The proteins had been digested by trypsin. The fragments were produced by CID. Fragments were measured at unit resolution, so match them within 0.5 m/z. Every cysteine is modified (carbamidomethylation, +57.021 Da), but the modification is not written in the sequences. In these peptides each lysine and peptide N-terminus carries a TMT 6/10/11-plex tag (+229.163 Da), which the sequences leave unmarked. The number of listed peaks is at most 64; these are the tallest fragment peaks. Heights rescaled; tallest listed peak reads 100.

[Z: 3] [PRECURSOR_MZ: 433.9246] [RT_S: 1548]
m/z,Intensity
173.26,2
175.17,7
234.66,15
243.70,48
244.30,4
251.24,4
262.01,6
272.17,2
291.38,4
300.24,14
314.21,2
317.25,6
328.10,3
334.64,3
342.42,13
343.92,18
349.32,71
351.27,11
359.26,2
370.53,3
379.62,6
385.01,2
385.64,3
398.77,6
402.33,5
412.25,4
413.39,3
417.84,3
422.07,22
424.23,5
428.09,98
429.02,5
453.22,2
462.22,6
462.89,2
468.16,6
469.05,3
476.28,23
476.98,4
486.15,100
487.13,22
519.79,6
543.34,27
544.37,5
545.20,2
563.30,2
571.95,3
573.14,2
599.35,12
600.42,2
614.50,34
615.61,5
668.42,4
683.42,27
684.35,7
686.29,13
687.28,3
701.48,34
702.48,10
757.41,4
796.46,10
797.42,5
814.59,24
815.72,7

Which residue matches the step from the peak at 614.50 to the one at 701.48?
Here the gap is 86.98, a match for serine (S) with its residue mass of 87.03.

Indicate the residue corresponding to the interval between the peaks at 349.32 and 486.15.
With a residue mass of 137.06, histidine (H) matches the gap of 136.83.

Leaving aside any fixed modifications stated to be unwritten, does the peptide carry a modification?
No modification to report.

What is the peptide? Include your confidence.
SLLASLHSSR
Confidence: 0.99

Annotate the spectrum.
y3 349.32, y4 486.15, y4^2+ 243.70, y5 599.35, y5^2+ 300.24, y6 686.29, y6^2+ 343.92, y7 757.41, b1 317.25, b3 543.34, b4 614.50, b5 701.48, b5^2+ 351.27, b6 814.59, b7^2+ 476.28, b5-H2O 683.42, b5-H2O^2+ 342.42, b6-H2O 796.46, a2 402.33, p-H2O^3+ 428.09, y4 M+1 487.13, b3 M+1 544.37, y5 M+1 600.42, b4 M+1 615.61, b5-H2O M+1 684.35, y6 M+1 687.28, b5 M+1 702.48, b6-H2O M+1 797.42, b6 M+1 815.72

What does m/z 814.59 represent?
Peak at m/z 814.59, assigned b6: the first 6 residues (SLLASL), charge 1+.

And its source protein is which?
E3 ubiquitin-protein ligase UBR4 (Ubr4, A2AN08, Mus musculus), residues 2525 to 2534.

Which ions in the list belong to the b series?
b1, b3, b4, b5, b6 and b7.

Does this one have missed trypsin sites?
None.